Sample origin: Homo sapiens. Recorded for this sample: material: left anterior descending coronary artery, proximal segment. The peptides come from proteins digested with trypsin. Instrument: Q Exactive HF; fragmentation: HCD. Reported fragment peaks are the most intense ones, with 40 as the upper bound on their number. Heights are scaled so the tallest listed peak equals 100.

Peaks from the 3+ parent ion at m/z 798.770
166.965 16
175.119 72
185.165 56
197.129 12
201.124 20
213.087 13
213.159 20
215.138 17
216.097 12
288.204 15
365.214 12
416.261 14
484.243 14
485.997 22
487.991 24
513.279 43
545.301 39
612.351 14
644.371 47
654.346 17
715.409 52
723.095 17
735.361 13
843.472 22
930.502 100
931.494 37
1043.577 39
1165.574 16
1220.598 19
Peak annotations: 175.119 is y1 | 185.165 is a2 | 197.129 is internal-PV | 201.124 is internal-LS | 213.159 is b2 | 215.138 is internal-TL | 216.097 is internal-SQ | 288.204 is y2 | 416.261 is y3 | 484.243 is internal-PVSAE | 545.301 is y4 | 644.371 is y5 | 654.346 is b7 | 715.409 is y6 | 843.472 is y7 | 930.502 is y8 | 1043.577 is y9 | 1220.598 is b13-H2O
Leading candidate: VLGSEPAPVSAETLLSQAVEQLR
Posterior probability: 0.99
Formula: C104H176N28O36; Share of listed intensity explained: 72%; Cleavages seen: 11 of 22; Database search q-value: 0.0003; Protein match: Pleckstrin homology domain-containing family O member 2 (PLEKHO2, Q8TD55); Residues: 430-452; Protein's organism: Homo sapiens; Order not shown by the fragments: V1-L2, G3-A7, P8-L14